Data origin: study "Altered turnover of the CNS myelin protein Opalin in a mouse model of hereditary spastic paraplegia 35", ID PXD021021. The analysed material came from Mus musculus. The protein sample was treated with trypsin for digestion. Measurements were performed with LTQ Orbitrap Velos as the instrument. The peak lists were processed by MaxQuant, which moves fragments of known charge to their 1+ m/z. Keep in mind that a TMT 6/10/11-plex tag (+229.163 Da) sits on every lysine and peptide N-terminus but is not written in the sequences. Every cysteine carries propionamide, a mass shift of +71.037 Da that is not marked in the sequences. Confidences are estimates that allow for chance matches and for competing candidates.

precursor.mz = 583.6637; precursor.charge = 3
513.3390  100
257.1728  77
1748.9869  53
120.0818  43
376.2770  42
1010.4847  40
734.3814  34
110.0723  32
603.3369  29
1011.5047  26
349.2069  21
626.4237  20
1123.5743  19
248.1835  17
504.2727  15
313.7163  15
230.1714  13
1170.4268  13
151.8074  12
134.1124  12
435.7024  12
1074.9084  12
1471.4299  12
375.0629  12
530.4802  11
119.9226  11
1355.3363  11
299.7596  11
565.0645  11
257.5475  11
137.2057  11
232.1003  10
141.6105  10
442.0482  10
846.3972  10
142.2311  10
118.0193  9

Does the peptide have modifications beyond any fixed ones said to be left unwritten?
None.

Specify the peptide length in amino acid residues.
11 residues long.

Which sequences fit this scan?
SASQMFELIHK (confidence 99%)

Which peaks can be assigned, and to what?
376.2770 = y1, 513.3390 = y2, 257.1728 = y2²⁺, 626.4237 = y3, 313.7163 = y3²⁺, 603.3369 = b4, 734.3814 = b5, 1010.4847 = b7, 1123.5743 = b8, 1748.9869 = prec, 110.0723 = imm H, 120.0818 = imm F, 230.1714 = intact tag

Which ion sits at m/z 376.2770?
Peak m/z 376.2770 -> y1: the last residue (K), charge 1+.

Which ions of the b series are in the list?
b4, b5, b7 and b8.

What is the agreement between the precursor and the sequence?
The m/z calculates to 583.6638, so the error is -0.2 ppm.